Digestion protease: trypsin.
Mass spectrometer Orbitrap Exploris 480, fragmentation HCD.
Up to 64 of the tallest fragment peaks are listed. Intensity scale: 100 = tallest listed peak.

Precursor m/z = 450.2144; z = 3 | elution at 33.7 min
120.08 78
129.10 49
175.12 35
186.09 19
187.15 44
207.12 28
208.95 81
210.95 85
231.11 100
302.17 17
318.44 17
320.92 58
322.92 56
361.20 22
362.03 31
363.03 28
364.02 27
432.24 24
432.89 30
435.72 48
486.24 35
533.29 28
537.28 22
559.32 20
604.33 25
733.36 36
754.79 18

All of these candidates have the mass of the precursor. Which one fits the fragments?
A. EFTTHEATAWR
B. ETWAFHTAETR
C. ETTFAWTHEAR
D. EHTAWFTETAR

Best fit: A

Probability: 99%
Annotation:
  120.08 imm F
  175.12 y1+
  361.20 y2+
  432.24 y3+
  435.72 y7++
  486.24 y8++
  533.29 y4+
  604.33 y5+
  733.36 y6+